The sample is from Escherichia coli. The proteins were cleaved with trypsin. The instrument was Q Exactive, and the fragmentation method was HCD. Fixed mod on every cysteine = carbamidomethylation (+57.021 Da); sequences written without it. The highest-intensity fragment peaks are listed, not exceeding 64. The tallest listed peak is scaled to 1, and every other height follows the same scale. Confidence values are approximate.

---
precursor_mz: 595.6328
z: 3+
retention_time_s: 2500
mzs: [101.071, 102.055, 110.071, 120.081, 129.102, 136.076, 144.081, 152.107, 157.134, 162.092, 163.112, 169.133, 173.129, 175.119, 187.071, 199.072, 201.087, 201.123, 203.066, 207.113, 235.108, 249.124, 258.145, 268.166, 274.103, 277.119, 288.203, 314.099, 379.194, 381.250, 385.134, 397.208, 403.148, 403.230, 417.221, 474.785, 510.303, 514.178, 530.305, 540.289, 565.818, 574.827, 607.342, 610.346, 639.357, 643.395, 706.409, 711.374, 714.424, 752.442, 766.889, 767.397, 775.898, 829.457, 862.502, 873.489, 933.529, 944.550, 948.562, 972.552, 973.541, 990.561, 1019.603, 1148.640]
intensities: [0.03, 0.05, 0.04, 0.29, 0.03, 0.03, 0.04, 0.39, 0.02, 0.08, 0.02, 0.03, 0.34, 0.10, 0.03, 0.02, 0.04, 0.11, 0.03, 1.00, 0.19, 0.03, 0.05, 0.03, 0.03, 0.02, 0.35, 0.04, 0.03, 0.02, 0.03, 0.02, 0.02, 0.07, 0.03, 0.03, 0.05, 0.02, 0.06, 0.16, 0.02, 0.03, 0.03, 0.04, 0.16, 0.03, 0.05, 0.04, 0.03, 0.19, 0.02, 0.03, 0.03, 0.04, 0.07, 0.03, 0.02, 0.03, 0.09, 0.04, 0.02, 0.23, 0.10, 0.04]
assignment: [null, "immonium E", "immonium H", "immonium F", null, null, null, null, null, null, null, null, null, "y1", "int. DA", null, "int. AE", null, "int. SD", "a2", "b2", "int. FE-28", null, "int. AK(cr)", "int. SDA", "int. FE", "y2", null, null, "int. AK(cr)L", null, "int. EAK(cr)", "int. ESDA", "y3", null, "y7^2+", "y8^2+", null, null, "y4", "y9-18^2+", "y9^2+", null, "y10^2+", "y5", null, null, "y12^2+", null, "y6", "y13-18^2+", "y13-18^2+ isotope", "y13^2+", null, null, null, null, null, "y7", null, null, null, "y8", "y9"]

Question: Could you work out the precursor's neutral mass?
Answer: The calculation (m/z − 1.00728) × 3 returns 1783.877 Da.

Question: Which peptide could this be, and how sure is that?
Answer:
1. SFESDAEAK(cr)LVHDLR | almost certain, 99%

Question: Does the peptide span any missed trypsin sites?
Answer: The peptide contains none.

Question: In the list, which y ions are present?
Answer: y1, y2, y3, y4, y5, y6, y7, y8, y9, y10, y12 and y13.

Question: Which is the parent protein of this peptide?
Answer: Uncharacterized N-acetyltransferase YhbS (yhbS, P63419), residues 21 to 35.